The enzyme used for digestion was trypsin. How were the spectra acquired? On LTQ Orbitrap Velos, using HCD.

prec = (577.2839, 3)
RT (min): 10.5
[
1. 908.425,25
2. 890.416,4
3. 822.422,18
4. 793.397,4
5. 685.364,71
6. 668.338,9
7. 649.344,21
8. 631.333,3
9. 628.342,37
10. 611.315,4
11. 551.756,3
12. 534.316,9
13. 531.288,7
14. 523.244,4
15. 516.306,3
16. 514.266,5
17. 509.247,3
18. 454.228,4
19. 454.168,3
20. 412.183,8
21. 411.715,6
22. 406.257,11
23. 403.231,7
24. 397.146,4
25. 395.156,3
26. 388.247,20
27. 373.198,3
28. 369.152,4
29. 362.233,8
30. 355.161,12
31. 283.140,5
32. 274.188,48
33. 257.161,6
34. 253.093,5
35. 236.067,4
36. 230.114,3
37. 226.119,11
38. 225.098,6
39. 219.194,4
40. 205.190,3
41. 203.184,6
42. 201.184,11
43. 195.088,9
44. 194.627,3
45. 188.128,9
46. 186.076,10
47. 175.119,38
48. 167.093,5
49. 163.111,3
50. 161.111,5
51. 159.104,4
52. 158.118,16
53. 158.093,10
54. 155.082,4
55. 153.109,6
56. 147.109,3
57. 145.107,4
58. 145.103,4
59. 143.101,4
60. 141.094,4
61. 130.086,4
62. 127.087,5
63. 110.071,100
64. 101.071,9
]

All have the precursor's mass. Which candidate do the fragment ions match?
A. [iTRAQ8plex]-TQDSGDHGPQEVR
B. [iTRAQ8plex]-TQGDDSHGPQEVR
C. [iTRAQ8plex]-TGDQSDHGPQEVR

A, sequence [iTRAQ8plex]-TQDSGDHGPQEVR. Matched fragment ions of the b and y series: 15 for A, 13 for B and 13 for C.

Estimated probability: 0.99
Assigned peaks: 101.07 is immonium Q, 110.07 is immonium H, 127.09 is internal GP-CO, 155.08 is internal GP, 158.09 is y1-NH3, 167.09 is internal HG-CO, 175.12 is y1, 195.09 is internal HG, 225.10 is internal DH-CO, 226.12 is internal PQ, 253.09 is internal DH, 257.16 is y2-NH3, 274.19 is y2, 283.14 is internal GPQ, 355.16 is internal PQE, 397.15 is internal SGDH, 403.23 is y3, 406.26 is b1, 411.72 is y7(2+), 412.18 is internal GPQE, 454.23 is internal PQEV, 514.27 is y4-NH3, 516.31 is b2-H2O, 523.24 is b7(2+), 531.29 is y4, 534.32 is b2, 551.76 is b8(2+), 611.32 is y5-NH3, 628.34 is y5, 631.33 is b3-H2O, 649.34 is b3, 668.34 is y6-NH3, 685.36 is y6, 793.40 is b5, 822.42 is y7, 890.42 is b6-H2O, 908.43 is b6